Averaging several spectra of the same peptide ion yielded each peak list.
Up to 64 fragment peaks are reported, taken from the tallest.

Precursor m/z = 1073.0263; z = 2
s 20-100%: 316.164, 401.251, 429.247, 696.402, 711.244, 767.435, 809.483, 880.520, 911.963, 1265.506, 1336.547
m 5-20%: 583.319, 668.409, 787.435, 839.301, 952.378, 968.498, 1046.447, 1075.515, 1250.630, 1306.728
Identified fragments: 316.164 b3, 401.251 a4, 429.247 b4, 583.319 b6, 668.409 a7, 696.402 b7, 711.244 y6, 809.483 b8, 839.301 y7, 880.520 b9, 952.378 y8, 1265.506 y11, 1306.728 b13, 1336.547 y12
Best candidate: MLAIPGLIAPSELQDEM[+15.9949]VDS
Posterior probability: 90%
PTMs: oxidation on M17
Molecular formula: C92H153N21O33S2
Share of listed intensity explained: 80%
Bonds covered: 9 of 19
Order not shown by the fragments: M1-A3, P5-G6, P10-E12, D15-S20

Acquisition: The material is from Zea mays. MS/MS fragmentation: CID.